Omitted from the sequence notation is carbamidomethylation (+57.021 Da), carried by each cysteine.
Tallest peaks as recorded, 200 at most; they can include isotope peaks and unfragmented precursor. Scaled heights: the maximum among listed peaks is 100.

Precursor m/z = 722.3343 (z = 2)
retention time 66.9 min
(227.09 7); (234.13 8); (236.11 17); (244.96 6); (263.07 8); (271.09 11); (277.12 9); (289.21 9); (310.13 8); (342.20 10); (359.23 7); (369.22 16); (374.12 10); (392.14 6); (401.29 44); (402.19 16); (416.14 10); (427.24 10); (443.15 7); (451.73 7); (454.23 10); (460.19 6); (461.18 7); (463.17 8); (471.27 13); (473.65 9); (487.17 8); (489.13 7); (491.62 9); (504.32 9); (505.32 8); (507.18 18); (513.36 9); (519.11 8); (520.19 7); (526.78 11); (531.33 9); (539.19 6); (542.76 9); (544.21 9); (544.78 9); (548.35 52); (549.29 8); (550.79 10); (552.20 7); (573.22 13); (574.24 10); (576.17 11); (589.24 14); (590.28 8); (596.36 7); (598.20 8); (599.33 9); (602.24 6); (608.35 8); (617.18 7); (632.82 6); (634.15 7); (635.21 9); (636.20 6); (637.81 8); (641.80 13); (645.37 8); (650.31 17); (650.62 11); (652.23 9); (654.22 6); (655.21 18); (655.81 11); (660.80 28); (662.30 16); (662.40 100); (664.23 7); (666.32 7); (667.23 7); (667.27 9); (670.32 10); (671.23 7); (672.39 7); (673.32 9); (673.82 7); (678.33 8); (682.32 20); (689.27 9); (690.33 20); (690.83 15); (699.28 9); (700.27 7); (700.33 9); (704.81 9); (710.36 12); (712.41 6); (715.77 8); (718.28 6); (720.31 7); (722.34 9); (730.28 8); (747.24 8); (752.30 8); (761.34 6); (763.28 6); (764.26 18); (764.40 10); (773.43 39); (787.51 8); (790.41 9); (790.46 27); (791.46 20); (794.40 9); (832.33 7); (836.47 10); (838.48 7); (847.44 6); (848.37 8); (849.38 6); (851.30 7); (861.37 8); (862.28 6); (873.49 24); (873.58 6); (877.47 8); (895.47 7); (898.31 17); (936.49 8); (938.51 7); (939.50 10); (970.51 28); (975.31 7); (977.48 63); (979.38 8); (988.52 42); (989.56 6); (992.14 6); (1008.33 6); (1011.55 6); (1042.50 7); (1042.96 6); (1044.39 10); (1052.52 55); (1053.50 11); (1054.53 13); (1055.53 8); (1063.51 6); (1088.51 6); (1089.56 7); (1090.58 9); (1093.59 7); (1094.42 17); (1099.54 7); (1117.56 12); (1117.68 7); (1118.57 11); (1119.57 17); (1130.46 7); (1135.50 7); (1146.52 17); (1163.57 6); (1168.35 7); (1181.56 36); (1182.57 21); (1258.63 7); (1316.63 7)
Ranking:
1) DFEDM[+15.9949]QNFILR (prob. 99%)
Mass error: +2.8 ppm
Intensity explained: 32%
Cleavages seen: 7 of 10
Observed mass: 1442.654 Da
Residues the ladder does not order: D1-F2, I9-R11
Fragment assignments:
b3: 392.14
y3: 401.29
b4: 507.18
y4-17: 531.33
y4: 548.35
b5-18: 636.20
y5-17: 645.37
y10-18(2+): 655.81
y5: 662.40
parent-64(2+): 690.33
parent-64(2+) M+1: 690.83
b6-18: 764.26
y6-17: 773.43
y6: 790.46
y6 M+1: 791.46
y7-64: 873.49
b8-64: 979.38
y8-64: 988.52
y8: 1052.52
y9-64: 1117.56
y9-64 M+1: 1118.57
y9-18: 1163.57
y9: 1181.56
y9 M+1: 1182.57

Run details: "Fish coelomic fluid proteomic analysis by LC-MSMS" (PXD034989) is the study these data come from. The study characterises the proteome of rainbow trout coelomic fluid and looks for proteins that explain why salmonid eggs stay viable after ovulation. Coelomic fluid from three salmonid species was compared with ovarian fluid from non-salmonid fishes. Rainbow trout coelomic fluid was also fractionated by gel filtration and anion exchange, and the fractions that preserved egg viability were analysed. Proteins were proteolysed with trypsin. Spectra were acquired on timsTOF Pro.